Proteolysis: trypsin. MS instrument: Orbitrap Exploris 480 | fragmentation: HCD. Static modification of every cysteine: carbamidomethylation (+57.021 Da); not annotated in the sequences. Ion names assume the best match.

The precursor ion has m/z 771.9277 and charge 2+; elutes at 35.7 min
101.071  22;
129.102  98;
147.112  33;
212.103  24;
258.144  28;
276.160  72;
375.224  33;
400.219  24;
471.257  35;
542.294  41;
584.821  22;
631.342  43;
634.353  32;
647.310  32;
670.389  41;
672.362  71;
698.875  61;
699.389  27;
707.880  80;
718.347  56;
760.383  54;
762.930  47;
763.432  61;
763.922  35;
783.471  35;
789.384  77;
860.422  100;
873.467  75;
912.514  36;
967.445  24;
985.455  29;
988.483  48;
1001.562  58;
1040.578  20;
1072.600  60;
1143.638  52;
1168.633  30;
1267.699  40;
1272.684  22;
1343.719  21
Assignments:
- Imm-Q, 101.071
- y1-H2O, 129.102
- y1, 147.112
- y2-H2O, 258.144
- y3, 375.224
- b4, 400.219
- b5, 471.257
- b6, 542.294
- b12(2+), 584.821
- y6, 631.342
- b13(2+), 634.353
- b7, 670.389
- y13(2+), 672.362
- b14(2+), 698.875
- y14(2+), 707.880
- y7, 760.383
- parent-H2O(2+), 762.930
- parent-H2O(2+)+i, 763.432
- b8, 783.471
- y8, 873.467
- b9, 912.514
- y9, 1001.562
- b11, 1040.578
- y10, 1072.600
- y11, 1143.638
- b12, 1168.633
- b13, 1267.699
- y12, 1272.684
- y13, 1343.719
Peptide candidates:
#1 KAAEAAKIEGAQVEK - high, 99%
Error: -0.3 ppm | Backbone bonds with an ion: 13 of 14 | Measured neutral mass: 1541.841 Da | Stretches of unproven order: G10-A11
Apparently also in the isolation window: EQKQELNDPNQQAAAQQDTR, 3+, precursor 771.37. Ions: y5 647.310, y6 718.347, y7 789.384, y8 860.422, b8 985.455, y9 988.483